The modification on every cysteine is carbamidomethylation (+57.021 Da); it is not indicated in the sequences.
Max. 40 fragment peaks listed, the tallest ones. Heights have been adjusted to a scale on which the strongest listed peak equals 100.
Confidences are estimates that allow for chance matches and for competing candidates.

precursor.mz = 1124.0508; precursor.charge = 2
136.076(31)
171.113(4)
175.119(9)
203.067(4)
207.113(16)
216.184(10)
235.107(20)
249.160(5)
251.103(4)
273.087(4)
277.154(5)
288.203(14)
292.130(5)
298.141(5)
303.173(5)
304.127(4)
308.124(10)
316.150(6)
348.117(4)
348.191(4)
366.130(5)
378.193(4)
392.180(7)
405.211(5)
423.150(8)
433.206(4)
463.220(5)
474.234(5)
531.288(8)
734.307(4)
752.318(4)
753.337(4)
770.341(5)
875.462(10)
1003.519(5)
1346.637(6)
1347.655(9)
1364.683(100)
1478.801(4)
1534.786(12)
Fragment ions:
136.076	imm. Y
171.113	internal GI
175.119	y(1)
203.067	internal DS
207.113	a(2)
235.107	b(2)
249.160	internal YL-CO
251.103	internal SY
277.154	internal YL
288.203	y(2)
292.130	internal YQ
298.141	internal LDS-H2O
308.124	internal SYG
316.150	internal LDS
348.117	internal DSY-H2O
348.191	b(3)
366.130	internal DSY
392.180	internal YLD
423.150	internal DSYG
463.220	b(4)
531.288	y(4)
752.318	b(7)-H2O
770.341	b(7)
875.462	y(8)
1003.519	y(9)
1347.655	y(12)-NH3
1364.683	y(12)
1534.786	y(14)
Rank 1: AYLDSYGIPTYQGSSINELR
Match probability: 0.99
Modified residues: none
Precursor error: +0.7 ppm
Intensity explained: 85%
Bonds covered: 11 of 19
Source protein: Stress response protein (Ish1) (KXV57_003955, A0A9P8SU70)
Taxon: Aspergillus fumigatus
Precursor neutral mass: 2246.087 Da

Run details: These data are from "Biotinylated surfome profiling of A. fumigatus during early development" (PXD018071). Species: Aspergillus fumigatus CEA10. Proteins were proteolysed with trypsin. Acquisition instrument: Q Exactive HF.